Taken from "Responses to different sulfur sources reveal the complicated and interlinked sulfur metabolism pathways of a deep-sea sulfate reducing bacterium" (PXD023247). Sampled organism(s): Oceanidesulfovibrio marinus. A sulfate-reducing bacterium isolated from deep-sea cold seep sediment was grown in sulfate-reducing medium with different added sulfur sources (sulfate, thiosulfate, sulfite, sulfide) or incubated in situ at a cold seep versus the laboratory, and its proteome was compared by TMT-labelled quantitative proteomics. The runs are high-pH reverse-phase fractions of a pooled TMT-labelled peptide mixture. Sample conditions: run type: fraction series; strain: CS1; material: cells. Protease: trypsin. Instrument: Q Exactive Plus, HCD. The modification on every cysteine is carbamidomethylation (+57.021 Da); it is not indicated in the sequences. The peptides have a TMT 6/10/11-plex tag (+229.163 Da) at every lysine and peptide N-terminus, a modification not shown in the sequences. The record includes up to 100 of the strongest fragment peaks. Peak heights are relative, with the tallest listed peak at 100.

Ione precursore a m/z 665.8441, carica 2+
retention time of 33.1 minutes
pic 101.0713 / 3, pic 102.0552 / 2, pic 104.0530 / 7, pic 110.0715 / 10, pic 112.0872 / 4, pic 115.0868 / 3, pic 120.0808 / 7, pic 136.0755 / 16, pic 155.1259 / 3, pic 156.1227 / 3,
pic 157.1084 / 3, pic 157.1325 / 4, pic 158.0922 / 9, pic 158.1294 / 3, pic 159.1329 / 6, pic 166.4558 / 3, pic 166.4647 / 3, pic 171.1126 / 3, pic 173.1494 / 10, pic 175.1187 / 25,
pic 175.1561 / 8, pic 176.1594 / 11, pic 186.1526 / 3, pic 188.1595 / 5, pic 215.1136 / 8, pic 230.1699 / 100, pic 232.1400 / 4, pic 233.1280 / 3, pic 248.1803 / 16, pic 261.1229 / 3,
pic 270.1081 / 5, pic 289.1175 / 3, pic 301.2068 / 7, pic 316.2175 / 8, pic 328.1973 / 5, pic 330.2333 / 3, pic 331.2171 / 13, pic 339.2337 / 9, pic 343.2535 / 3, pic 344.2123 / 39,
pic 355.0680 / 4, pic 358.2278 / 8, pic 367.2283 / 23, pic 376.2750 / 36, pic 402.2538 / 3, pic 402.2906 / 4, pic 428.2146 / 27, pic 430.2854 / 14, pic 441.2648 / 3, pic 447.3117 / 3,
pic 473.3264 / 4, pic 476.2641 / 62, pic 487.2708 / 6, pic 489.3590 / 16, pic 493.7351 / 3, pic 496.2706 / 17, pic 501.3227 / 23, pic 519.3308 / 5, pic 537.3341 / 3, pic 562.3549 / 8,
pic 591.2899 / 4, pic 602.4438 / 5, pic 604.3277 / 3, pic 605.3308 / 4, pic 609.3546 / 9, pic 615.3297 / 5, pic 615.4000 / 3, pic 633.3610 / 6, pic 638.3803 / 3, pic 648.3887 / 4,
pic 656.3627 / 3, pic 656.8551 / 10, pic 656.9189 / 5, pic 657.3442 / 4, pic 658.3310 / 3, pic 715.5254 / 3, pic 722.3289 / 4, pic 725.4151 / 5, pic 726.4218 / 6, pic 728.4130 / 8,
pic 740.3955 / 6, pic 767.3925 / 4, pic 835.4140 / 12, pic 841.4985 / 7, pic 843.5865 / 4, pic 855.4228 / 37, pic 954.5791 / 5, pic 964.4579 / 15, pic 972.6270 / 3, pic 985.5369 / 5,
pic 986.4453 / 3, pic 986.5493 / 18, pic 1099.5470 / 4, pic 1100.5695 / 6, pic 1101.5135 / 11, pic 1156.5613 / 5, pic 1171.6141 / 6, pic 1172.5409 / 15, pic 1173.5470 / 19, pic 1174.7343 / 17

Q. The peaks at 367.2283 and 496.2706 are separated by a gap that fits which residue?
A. The match is glutamate (E): gap 129.0423, residue mass 129.0426.

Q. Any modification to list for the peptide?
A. No modification to report.

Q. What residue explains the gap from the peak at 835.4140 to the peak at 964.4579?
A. With a residue mass of 129.0426, glutamate (E) matches the gap of 129.0439.

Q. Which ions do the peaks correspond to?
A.
| m/z | ion |
|---|---|
| 175.1187 | y1 +R |
| 232.1400 | y2 +G |
| 476.2641 | y4 +ML |
| 591.2899 | y5 +D |
| 722.3289 | y6 +M |
| 835.4140 | y7 +L |
| 964.4579 | y8 +E |
| 367.2283 | b1 +H |
| 496.2706 | b2 +E |
| 609.3546 | b3 +L |
| 740.3955 | b4 +M |
| 855.4228 | b5 +D |
| 428.2146 | b5++ |
| 493.7351 | b6++ +M |
| 1099.5470 | b7 +L |
| 1156.5613 | b8 +G |
| 157.1084 | y1-H2O |
| 158.0922 | y1-NH3 |
| 215.1136 | y2-NH3 |
| 328.1973 | y3-NH3 |
| 339.2337 | a1 |
| 102.0552 | imm. E |
| 104.0530 | imm. M |
| 110.0715 | imm. H |
| 112.0872 | imm. R-NH3 |
| 230.1699 | cleaved tag |

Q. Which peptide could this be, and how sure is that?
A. {"HELMDMLGR": "99%"}

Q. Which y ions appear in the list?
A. y1, y2, y4, y5, y6, y7 and y8.

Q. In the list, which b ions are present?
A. b1, b2, b3, b4, b5, b6, b7 and b8.

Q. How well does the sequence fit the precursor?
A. From the calculated m/z, 665.8441, an error of 0.0 ppm follows.